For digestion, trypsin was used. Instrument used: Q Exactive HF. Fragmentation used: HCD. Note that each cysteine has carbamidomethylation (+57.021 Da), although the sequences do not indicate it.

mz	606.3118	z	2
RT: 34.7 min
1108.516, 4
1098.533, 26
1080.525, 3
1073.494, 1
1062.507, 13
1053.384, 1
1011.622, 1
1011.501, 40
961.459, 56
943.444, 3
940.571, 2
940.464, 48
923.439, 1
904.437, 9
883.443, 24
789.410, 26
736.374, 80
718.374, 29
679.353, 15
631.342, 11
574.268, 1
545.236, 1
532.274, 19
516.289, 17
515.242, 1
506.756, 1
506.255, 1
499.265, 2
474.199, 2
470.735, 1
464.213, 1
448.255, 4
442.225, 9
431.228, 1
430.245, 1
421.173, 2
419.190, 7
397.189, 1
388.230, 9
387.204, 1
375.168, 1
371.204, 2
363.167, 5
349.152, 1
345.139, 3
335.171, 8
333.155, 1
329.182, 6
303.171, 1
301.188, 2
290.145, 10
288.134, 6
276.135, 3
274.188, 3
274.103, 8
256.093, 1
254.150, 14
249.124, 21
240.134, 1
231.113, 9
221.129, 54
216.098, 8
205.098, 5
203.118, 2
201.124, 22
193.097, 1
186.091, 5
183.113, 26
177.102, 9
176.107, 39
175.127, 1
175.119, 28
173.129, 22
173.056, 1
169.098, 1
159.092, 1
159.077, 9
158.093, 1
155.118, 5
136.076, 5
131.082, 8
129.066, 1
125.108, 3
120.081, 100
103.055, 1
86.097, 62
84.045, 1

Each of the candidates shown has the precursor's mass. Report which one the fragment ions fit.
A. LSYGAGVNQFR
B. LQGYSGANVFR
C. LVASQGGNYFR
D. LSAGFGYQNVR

D, peptide LSAGFGYQNVR.

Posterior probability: 0.99
Annotated peaks: immonium Q-NH3 (84.045); immonium L/I (86.097); immonium F (120.081); int AG (129.066); int SA-CO (131.082); immonium Y (136.076); y1-NH3 (158.093); int SA (159.077); a2 (173.129); y1 (175.119); int GF-CO (177.102); b2-H2O (183.113); b2 (201.124); int GF (205.098); int SAG (216.098); b3-H2O (254.150); y2 (274.188); int AGF (276.135); a4 (301.188); b4 (329.182); int AGFG (333.155); int GYQ (349.152); int SAGF (363.167); y3-NH3 (371.204); y3 (388.230); y7²⁺ (442.225); y8²⁺ (470.735); y4-NH3 (499.265); y9²⁺ (506.255); y9²⁺ 13C (506.756); y4 (516.289); y5 (679.353); y6 (736.374); y7 (883.443); y8-NH3 (923.439); y8 (940.464); y9 (1011.501); y10-H2O (1080.525); y10 (1098.533)